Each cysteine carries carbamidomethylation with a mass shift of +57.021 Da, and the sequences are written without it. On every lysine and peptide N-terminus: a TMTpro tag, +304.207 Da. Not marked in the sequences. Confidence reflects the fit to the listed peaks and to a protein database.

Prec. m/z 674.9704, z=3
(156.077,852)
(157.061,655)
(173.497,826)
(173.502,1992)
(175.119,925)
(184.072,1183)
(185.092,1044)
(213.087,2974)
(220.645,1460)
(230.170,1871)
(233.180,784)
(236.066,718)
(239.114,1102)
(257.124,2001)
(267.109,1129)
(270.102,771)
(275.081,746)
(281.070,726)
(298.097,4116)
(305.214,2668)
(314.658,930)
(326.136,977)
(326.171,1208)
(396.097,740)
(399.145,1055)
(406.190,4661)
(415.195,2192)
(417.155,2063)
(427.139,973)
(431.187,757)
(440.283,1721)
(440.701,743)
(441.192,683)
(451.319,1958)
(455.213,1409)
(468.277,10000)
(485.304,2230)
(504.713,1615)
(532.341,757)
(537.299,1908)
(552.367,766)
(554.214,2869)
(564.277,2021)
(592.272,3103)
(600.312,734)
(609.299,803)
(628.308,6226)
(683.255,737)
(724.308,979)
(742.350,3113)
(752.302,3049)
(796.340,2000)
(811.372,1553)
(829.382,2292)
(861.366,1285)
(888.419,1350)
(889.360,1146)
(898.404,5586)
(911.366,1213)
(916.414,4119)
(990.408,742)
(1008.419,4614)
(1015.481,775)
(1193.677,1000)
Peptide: YCNSSVPDLEHCHT
Conf.: 99%
Chemical formula: C78[13C]7H128N22[15N]2O29S2
Calculated monoisotopic mass: 2021.8896 Da
Explained intensity: 68%
Protein match: Leucine-rich repeat transmembrane protein FLRT2 (Flrt2, D3ZTV3)
Residues the ladder does not order: H13-T14
Ion assignments: b1+ 468.277 | b2+ 628.308 | b5-H2O+ 898.404 | y8+ 1008.419 | b5+ 916.414 | internal-HC 298.097 | b3+ 742.350 | internal-PDLEH 592.272 | internal-PDLEHC 752.302 | internal-PD 213.087 | y4+ 554.214 | intact tag 305.214 | b4+ 829.382 | y3+ 417.155 | y2+ 257.124 | y6+ 796.340 | a1+ 440.283 | y8++ 504.713 | b4-H2O+ 811.372 | internal-PDLE 455.213 | a5+ 888.419 | y7+ 911.366 | internal-PDL 326.171 | internal-EH 267.109 | y2-H2O+ 239.114 | y3-H2O+ 399.145 | internal-PD-CO 185.092 | internal-EHC 427.139 | b6+ 1015.481 | internal-HC-CO 270.102 | internal-CN 275.081 | y8-H2O+ 990.408 | y5+ 683.255 | a2+ 600.312

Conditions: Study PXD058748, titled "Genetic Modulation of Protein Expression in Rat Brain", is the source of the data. The sample under study is from Rattus norvegicus. Experimental condition: material: whole brain. enzyme=trypsin. Spectra were recorded on Orbitrap Fusion using HCD fragmentation.